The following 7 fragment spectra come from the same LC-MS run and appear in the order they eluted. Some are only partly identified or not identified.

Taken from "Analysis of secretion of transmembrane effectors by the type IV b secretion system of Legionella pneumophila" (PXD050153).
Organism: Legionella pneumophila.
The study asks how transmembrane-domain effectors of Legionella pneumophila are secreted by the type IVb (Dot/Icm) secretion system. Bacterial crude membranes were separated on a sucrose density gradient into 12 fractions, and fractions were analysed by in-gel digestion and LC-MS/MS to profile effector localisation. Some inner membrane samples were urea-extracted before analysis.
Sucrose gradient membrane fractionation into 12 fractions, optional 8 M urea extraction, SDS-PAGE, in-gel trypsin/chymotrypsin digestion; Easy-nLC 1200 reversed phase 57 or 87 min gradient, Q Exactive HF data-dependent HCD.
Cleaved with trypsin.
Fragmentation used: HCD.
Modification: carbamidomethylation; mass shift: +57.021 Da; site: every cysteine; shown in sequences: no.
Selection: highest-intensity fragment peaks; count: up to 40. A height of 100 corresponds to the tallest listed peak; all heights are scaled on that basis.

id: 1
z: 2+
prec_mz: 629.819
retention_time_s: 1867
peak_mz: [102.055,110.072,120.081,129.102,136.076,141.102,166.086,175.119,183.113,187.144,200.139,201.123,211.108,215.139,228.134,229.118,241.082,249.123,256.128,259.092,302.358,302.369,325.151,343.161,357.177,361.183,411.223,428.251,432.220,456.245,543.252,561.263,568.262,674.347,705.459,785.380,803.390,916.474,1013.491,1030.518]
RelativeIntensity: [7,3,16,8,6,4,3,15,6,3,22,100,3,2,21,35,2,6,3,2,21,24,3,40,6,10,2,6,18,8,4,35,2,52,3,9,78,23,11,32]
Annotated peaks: 201.12 a2, 803.39 y7, 674.35 y6, 343.16 b3, 229.12 b2, 561.26 y5, 1030.52 y9, 916.47 y8, 200.14 internal IN-CO, 228.13 internal IN, 432.22 y4, 175.12 y1, 1013.49 y9-NH3, 361.18 y3, 785.38 y7-H2O, 456.25 b4, 102.06 immonium E, 357.18 internal NLE, 428.25 a4, 543.25 y5-H2O, 325.15 b3-H2O, 211.11 b2-H2O, 568.26 b5-NH3
Peptide call: DINLEIEAGER
Estimated probability: 99%

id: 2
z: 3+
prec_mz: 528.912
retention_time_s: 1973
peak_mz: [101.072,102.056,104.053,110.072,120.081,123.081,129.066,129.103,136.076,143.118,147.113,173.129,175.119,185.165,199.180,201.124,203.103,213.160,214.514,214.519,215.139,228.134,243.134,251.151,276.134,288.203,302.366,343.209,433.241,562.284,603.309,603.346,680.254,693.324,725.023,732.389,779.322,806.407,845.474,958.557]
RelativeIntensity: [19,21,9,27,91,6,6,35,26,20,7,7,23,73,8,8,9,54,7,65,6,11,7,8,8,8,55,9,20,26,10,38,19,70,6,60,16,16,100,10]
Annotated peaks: 120.08 immonium F, 693.32 y6, 129.10 y1-H2O, 562.28 y5, 102.06 immonium E, 433.24 y4, 101.07 immonium Q, 680.25 b6, 779.32 b7, 806.41 y7, 104.05 immonium M, 201.12 y2-NH3, 147.11 y1
Peptide call: SSDDFQVIMESQAK
Estimated probability: 90%

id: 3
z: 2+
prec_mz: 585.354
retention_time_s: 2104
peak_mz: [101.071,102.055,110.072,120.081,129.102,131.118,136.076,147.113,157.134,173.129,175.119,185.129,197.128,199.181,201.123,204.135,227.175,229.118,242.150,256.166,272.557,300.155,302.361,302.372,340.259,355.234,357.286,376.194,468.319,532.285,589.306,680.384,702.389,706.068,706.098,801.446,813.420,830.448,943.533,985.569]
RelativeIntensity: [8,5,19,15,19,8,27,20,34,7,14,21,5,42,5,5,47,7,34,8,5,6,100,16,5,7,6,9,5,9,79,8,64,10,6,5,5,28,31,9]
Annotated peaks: 589.31 y6, 702.39 y7, 227.18 b2, 199.18 a2, 242.15 internal LQ, 943.53 y9, 830.45 y8, 175.12 y1, 532.29 y5, 376.19 y3, 101.07 immonium Q, 355.23 internal LLQ, 813.42 y8-NH3, 468.32 b4, 340.26 b3
Peptide call: LLLQLGGVSNR
Estimated probability: 99%

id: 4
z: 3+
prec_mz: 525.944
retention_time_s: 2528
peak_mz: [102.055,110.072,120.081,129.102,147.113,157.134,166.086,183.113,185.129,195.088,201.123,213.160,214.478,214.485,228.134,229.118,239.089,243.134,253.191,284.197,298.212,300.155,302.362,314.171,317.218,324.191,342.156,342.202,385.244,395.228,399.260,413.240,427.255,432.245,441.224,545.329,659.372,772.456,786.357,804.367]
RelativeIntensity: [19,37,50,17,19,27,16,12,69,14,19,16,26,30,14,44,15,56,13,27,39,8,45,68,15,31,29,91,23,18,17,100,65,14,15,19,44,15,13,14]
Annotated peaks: 120.08 immonium F, 659.37 y6, 110.07 immonium H, 342.16 b3, 102.06 immonium E, 545.33 y5, 147.11 y1, 129.10 y1-H2O, 441.22 b4, 772.46 y7, 317.22 y3, 804.37 b7, 432.25 y4, 195.09 b2, 786.36 b7-H2O
Peptide call: GHFVFSEINIDGLK
Estimated probability: 99%

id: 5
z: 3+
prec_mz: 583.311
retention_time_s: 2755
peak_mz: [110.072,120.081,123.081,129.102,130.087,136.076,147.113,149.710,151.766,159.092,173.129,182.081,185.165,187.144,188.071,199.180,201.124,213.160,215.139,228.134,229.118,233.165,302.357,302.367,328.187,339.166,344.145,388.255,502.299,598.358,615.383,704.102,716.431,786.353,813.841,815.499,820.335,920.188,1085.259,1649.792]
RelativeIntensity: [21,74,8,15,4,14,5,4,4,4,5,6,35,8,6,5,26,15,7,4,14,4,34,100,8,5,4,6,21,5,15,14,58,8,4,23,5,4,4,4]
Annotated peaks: 120.08 immonium F, 716.43 y7, 185.17 a2, 201.12 internal VT, 815.50 y8, 502.30 y5, 129.10 y1-H2O, 213.16 b2, 615.38 y6, 229.12 internal ID, 328.19 b3, 786.35 b7, 187.14 internal TL-CO, 215.14 internal TL, 388.26 y4, 147.11 y1, 173.13 internal VT-CO, 598.36 y6-NH3, 344.15 internal DID, 130.09 y1-NH3, 228.13 internal LN
Peptide call: VIDIDDDFVTLNAGLK
Estimated probability: 99%

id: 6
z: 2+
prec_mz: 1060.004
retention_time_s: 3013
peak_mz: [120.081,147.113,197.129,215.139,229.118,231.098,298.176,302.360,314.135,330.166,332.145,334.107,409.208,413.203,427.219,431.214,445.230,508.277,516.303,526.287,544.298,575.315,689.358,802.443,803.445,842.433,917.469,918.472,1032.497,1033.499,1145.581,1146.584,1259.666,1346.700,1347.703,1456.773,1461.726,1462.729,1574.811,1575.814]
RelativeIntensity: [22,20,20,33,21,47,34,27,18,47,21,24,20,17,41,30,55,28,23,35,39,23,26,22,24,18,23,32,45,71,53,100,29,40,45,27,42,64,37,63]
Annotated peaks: 1456.77 y12, 334.11 b3
Peptide call: ADM(ox)VDDPELLELVEMEVR
Estimated probability: 60%

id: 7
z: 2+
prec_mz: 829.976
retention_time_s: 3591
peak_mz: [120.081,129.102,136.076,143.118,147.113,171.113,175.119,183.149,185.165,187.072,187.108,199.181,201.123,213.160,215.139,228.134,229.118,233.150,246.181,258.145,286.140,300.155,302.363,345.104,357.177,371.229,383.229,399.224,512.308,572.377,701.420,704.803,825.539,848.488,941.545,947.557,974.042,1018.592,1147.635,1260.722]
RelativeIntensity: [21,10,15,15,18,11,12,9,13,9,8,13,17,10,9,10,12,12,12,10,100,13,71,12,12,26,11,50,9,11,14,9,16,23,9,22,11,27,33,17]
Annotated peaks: 286.14 b3, 399.22 b4, 1147.64 y10, 1018.59 y9, 371.23 a4, 848.49 y7, 947.56 y8, 120.08 immonium F, 147.11 y1, 1260.72 y11, 143.12 internal AV-CO, 701.42 y6, 185.17 internal VI-CO, 300.16 internal EAV, 357.18 internal ENL, 246.18 y2, 171.11 internal AV, 572.38 y5, 258.15 a3, 213.16 internal VI, 129.10 y1-H2O, 228.13 internal NL, 512.31 b5, 187.07 b2
Peptide call: ADVIIEAVFENLVVK
Estimated probability: 99%